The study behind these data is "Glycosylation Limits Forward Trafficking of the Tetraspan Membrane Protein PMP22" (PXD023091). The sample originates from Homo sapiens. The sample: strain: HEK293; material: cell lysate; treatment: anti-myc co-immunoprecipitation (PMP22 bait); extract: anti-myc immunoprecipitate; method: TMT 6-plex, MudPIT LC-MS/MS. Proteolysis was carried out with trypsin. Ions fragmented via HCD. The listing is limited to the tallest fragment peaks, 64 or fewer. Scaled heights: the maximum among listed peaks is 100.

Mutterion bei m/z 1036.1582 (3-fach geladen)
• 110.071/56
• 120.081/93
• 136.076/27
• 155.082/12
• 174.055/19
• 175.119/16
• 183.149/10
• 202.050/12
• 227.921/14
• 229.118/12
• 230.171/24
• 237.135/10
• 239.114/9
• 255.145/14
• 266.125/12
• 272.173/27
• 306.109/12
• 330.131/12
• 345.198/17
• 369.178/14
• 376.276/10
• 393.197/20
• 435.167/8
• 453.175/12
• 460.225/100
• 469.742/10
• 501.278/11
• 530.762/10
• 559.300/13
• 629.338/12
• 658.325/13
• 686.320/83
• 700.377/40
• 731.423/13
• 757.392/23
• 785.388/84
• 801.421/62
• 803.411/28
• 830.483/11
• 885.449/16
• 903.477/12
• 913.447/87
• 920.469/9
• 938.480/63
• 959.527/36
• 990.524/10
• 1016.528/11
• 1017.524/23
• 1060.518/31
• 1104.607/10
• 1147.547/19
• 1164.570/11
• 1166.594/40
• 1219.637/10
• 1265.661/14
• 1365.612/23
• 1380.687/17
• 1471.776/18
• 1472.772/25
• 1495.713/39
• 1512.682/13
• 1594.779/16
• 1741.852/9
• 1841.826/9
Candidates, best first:
1. [+229.1629]-DDPEVQFSW[+31.9898]FVDDVEVHTAQTQPR (confidence 0.90)
Calculated monoisotopic mass: 3105.4519 Da
Matched intensity: 74%
Bond coverage: 20 of 23
Residues whose order the peaks leave open: P3-E4, E15-V16, T21-Q22
Peak labels: 460.225: b2 | 120.081: imm(F) | 913.447: b6 | 785.388: b5 | 686.320: b4 | 938.480: y8 | 801.421: y7 | 110.071: imm(H) | 700.377: y6 | 1166.594: y10 | 1495.713: y13 | 1060.518: b7 | 272.173: y2 | 230.171: cleaved tag | 757.392: a5 | 1365.612: b9 | 1147.547: b8 | 345.198: b1 | 1380.687: y12 | 1594.779: y14 | 175.119: y1 | 885.449: a6 | 255.145: y2-NH3 | 1265.661: y11 | 658.325: a4 | 1512.682: b10 | 629.338: y5 | 306.109: int(SW[+31.9898]) | 330.131: int(VDD) | 453.175: int(FSW[+31.9898]) | 229.118: int(EV) | 501.278: y4 | 237.135: int(VH) | 469.742: y8++ | 1741.852: y15 | 239.114: int(HT) | 920.469: y8-H2O | 435.167: int(FSW[+31.9898]-H2O)